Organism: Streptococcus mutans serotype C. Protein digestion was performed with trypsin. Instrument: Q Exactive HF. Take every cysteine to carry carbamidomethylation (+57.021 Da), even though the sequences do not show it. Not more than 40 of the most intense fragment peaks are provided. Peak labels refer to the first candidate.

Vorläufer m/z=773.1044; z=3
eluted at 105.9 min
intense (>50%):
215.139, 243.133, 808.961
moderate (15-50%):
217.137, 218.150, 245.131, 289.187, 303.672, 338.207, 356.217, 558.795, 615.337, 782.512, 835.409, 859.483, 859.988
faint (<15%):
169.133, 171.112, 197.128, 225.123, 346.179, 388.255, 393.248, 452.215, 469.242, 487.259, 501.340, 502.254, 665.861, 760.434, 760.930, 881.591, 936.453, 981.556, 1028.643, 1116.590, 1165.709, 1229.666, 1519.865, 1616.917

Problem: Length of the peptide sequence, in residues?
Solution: 21 residues.

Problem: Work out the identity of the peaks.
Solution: 218.150 y2; 289.187 y3; 388.255 y4; 501.340 y5; 782.512 y8; 1028.643 y10; 1165.709 y11; 1519.865 y14; 760.434 y14++; 1616.917 y15; 808.961 y15++; 859.483 y16++; 981.556 y18++; 243.133 b2; 356.217 b3; 487.259 b4; 225.123 b2-H2O; 338.207 b3-H2O; 469.242 b4-H2O; 215.139 a2; 169.133 internal VP-CO; 171.112 internal VA; 197.128 internal VP; 217.137 internal IM-CO; 245.131 internal IM; 346.179 internal MIT; 452.215 internal PPQE; 760.930 y14++ iso1; 859.988 y16++ iso1

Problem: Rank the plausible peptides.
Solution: EIIMITPPQEHFVPAILVAAK
Conf.: 99%
Competing matches: n/a

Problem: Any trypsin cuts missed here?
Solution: Zero missed sites.

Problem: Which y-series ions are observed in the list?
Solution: y2, y3, y4, y5, y8, y10, y11, y14, y15, y16 and y18.

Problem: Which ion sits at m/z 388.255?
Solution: m/z 388.255, ion y4, the last 4 residues (VAAK), charge 1+.